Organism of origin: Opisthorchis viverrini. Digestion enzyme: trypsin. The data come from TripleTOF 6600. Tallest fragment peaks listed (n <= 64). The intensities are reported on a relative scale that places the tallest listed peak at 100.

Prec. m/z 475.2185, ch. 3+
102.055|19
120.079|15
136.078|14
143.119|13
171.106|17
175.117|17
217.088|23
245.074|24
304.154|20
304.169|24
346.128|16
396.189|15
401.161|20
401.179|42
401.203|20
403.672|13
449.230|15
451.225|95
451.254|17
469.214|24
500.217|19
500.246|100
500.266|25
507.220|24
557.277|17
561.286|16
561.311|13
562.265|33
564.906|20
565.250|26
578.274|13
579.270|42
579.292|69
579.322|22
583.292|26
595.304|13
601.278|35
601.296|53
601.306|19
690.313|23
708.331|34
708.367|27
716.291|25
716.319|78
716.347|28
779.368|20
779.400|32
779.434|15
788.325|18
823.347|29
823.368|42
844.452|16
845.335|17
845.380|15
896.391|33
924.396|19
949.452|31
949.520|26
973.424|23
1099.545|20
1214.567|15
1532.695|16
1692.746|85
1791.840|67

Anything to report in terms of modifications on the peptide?
No, nothing to report.

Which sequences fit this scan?
RDEVTDEQFER
Confidence: 99%

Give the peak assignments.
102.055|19 [E immonium]
120.079|15 [F immonium]
136.078|14 [unassigned]
143.119|13 [unassigned]
171.106|17 [unassigned]
175.117|17 [y1]
217.088|23 [unassigned]
245.074|24 [unassigned]
304.154|20 [unassigned]
304.169|24 [unassigned]
346.128|16 [unassigned]
396.189|15 [unassigned]
401.161|20 [unassigned]
401.179|42 [b3]
401.203|20 [unassigned]
403.672|13 [y6-17^2+]
449.230|15 [unassigned]
451.225|95 [y3]
451.254|17 [unassigned]
469.214|24 [precursor-18^3+]
500.217|19 [unassigned]
500.246|100 [b4]
500.266|25 [unassigned]
507.220|24 [unassigned]
557.277|17 [unassigned]
561.286|16 [y4-18]
561.311|13 [unassigned]
562.265|33 [y4-17]
564.906|20 [unassigned]
565.250|26 [unassigned]
578.274|13 [unassigned]
579.270|42 [unassigned]
579.292|69 [y4]
579.322|22 [unassigned]
583.292|26 [b5-18]
595.304|13 [unassigned]
601.278|35 [unassigned]
601.296|53 [b5]
601.306|19 [unassigned]
690.313|23 [y5-18]
708.331|34 [y5]
708.367|27 [unassigned]
716.291|25 [unassigned]
716.319|78 [b6]
716.347|28 [unassigned]
779.368|20 [unassigned]
779.400|32 [unassigned]
779.434|15 [unassigned]
788.325|18 [unassigned]
823.347|29 [unassigned]
823.368|42 [y6]
844.452|16 [unassigned]
845.335|17 [unassigned]
845.380|15 [b7]
896.391|33 [unassigned]
924.396|19 [y7]
949.452|31 [unassigned]
949.520|26 [unassigned]
973.424|23 [b8]
1099.545|20 [unassigned]
1214.567|15 [unassigned]
1532.695|16 [unassigned]
1692.746|85 [unassigned]
1791.840|67 [unassigned]

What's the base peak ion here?
Assignment for m/z 500.246: b4, i.e. the first 4 residues (RDEV), charge 1+.

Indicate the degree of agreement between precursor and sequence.
Error in ppm: -2.7 (calculated m/z 475.2198).

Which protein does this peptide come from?
Annexin (T265_08893, A0A074Z7L5), residues 182 to 192.